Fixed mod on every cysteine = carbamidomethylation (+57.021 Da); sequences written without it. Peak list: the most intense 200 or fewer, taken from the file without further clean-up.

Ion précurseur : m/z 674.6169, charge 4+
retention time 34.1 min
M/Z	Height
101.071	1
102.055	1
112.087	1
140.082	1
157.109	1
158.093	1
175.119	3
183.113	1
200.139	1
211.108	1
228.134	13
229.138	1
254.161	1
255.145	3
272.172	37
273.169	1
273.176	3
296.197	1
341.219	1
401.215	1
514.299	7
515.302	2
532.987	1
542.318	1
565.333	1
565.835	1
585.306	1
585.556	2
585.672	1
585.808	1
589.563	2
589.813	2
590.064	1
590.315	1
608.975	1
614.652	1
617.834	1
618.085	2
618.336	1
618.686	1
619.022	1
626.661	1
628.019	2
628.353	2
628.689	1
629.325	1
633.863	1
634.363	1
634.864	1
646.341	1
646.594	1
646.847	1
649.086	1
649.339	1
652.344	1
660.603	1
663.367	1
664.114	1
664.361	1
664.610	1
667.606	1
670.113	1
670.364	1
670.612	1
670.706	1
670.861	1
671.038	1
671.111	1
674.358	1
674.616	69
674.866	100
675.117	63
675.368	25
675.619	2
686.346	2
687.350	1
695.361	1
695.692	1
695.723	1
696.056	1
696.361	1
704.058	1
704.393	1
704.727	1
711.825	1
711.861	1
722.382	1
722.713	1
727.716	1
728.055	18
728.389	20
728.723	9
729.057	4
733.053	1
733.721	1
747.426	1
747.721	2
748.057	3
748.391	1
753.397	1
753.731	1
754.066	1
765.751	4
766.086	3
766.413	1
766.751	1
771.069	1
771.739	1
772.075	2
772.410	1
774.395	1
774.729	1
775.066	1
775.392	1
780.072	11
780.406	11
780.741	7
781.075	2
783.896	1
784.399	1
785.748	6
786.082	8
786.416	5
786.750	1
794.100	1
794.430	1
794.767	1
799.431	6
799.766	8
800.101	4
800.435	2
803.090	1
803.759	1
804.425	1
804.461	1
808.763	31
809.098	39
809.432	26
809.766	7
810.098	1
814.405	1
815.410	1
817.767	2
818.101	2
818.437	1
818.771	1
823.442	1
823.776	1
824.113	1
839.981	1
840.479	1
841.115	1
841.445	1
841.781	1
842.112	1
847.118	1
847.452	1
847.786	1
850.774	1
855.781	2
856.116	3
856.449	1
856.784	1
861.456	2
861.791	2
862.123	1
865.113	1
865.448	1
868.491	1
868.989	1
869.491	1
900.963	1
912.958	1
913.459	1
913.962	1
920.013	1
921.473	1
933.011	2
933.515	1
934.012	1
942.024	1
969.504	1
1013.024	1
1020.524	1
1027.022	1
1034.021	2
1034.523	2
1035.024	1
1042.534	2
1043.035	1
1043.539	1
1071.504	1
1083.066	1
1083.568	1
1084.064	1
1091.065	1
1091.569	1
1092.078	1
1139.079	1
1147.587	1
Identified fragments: imm Q = 101.071; imm E = 102.055; imm R-NH3 = 112.087; y1-H2O = 157.109; y1-NH3 = 158.093; y1 = 175.119; a2 = 200.139; b2-NH3 = 211.108; b2 = 228.134; b2 iso1 = 229.138; y2-H2O = 254.161; y2-NH3 = 255.145; y2 = 272.172; y2 iso1 = 273.176; b3 = 341.219; y3 = 401.215; y4 = 514.299; y4 iso1 = 515.302; b14+++ = 542.318; b10++ = 565.333; b10++ iso1 = 565.835; y21++++ = 589.563; y21++++ iso1 = 589.813; y21++++ iso2 = 590.064; y21++++ iso3 = 590.315; y22++++ = 617.834; y22++++ iso1 = 618.085; y22++++ iso2 = 618.336; b17+++ = 628.019; b17+++ iso1 = 628.353; b17+++ iso2 = 628.689; y5 = 629.325; y23++++ = 646.341; y23++++ iso1 = 646.594; y23++++ iso2 = 646.847; prec-H2O++++ = 670.113; prec-NH3++++ = 670.364; prec-NH3++++ iso1 = 670.612; prec-NH3++++ iso2 = 670.861; prec-NH3++++ iso3 = 671.111; prec++++ = 674.616; prec++++ iso1 = 674.866; prec++++ iso2 = 675.117; prec++++ iso3 = 675.368; y6 = 686.346; y6 iso1 = 687.350; b20+++ = 728.055; b20+++ iso1 = 728.389; b20+++ iso2 = 728.723; b20+++ iso3 = 729.057; y20+++ = 753.397; b21+++ = 765.751; b21+++ iso1 = 766.086; y14++ = 783.896; y14++ iso1 = 784.399; y21+++ = 785.748; y21+++ iso1 = 786.082; y21+++ iso2 = 786.416; y21+++ iso3 = 786.750; b14-NH3++ = 804.461; b22+++ = 808.763; b22+++ iso1 = 809.098; b22+++ iso2 = 809.432; b22+++ iso3 = 809.766; y7 = 814.405; y7 iso1 = 815.410; y22+++ = 823.442; y22+++ iso1 = 823.776; y22+++ iso2 = 824.113; b15-NH3++ = 839.981; b15-NH3++ iso1 = 840.479; b23+++ = 841.115; b23+++ iso1 = 841.445; b23+++ iso2 = 841.781; b23+++ iso3 = 842.112; y23+++ = 861.456; y23+++ iso1 = 861.791; y23+++ iso2 = 862.123; b16-NH3++ = 868.491; b16-NH3++ iso1 = 868.989; b16-NH3++ iso2 = 869.491; b17-NH3++ = 933.011; b17-NH3++ iso1 = 933.515; b17-NH3++ iso2 = 934.012; y10 = 1071.504; b20-NH3++ = 1083.066; b20-NH3++ iso1 = 1083.568; b20-NH3++ iso2 = 1084.064
Candidates, best first:
* INIPPQRGPRPIREAGEQGDIEPR (prob. 99%)
Chemical formula: C115H191N39O36; Theoretical neutral mass: 2694.4314 Da; Precursor mass error: +2.6 ppm; Explained intensity: 81%; Backbone bonds with an ion: 13 of 23; Protein match: Ras GTPase-activating protein-binding protein 1 (G3BP1, Q13283); Taxon: Homo sapiens; Order not shown by the fragments: P5-R10, P11-E14, A15-E17

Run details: Sample origin: Homo sapiens. Protease: trypsin. Fragmentation by HCD.